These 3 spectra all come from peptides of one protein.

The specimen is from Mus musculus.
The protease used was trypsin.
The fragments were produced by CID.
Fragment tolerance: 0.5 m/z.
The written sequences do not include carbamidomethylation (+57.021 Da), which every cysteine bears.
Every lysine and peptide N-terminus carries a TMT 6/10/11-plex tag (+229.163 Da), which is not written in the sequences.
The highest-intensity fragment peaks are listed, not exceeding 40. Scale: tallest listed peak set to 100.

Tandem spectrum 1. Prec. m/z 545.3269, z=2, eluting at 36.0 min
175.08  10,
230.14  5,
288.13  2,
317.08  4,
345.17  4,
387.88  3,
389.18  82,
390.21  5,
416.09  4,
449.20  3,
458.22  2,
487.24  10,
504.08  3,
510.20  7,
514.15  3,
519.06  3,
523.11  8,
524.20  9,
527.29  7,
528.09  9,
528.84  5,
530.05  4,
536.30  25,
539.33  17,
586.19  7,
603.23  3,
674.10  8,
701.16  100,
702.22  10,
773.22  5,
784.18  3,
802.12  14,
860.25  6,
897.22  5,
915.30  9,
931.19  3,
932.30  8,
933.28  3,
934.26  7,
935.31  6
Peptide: SVAVDTLR
Confidence in the match: high
Fragment assignments:
175.08 → y1
288.13 → y2
389.18 → y3
504.08 → y4
603.23 → y5
674.10 → y6
773.22 → y7
317.08 → b1
416.09 → b2
487.24 → b3
701.16 → b5
802.12 → b6
915.30 → b7
784.18 → b6-18
897.22 → b7-18
536.30 → p-18^2
390.21 → y3 iso1
702.22 → b5 iso1

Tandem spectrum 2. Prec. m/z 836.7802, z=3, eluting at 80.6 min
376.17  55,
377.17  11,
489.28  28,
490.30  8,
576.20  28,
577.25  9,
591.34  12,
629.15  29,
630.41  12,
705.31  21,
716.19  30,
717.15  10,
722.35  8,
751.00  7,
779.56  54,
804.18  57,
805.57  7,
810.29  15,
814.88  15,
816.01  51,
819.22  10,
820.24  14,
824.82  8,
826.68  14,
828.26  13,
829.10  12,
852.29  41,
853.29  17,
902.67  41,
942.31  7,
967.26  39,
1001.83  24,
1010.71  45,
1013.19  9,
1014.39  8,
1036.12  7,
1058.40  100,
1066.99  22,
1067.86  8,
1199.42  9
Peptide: SQALSPEASVDEGGVFESLK
Confidence in the match: high
Fragment assignments:
376.17 → y1
489.28 → y2
576.20 → y3
705.31 → y4
852.29 → y5
629.15 → b4
716.19 → b5
942.31 → b7
1013.19 → b8
1199.42 → b10
722.35 → b12^2
751.00 → b13^2
779.56 → b14^2
902.67 → b16^2
967.26 → b17^2
1010.71 → b18^2
1066.99 → b19^2
591.34 → b10-18^2
377.17 → y1 iso1
490.30 → y2 iso1
577.25 → y3 iso1
717.15 → b5 iso1
853.29 → y5 iso1

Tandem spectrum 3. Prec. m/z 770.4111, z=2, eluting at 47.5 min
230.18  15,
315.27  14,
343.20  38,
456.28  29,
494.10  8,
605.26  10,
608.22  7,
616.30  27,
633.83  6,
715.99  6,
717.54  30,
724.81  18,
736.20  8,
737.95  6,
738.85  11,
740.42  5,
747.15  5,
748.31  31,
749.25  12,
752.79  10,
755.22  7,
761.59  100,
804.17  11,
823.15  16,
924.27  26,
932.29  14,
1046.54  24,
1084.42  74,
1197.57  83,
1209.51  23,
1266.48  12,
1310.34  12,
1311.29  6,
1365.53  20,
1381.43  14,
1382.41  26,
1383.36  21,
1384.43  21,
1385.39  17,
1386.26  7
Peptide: LLCTSQNYGVR
Confidence in the match: high
Fragment assignments:
494.10 → y4
608.22 → y5
736.20 → y6
823.15 → y7
924.27 → y8
1084.42 → y9
1197.57 → y10
343.20 → b1
456.28 → b2
616.30 → b3
717.54 → b4
804.17 → b5
932.29 → b6
1046.54 → b7
1209.51 → b8
1266.48 → b9
1365.53 → b10
315.27 → a1
761.59 → p-18^2

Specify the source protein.
RING finger and transmembrane domain-containing protein 2 (Rnft2, Q3UF64).

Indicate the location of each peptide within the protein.
SQALSPEASVDEGGVFESLK (31-50), LLCTSQNYGVR (362-372), SVAVDTLR (424-431).

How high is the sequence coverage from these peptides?
Coverage = 39/445 residues = 9%.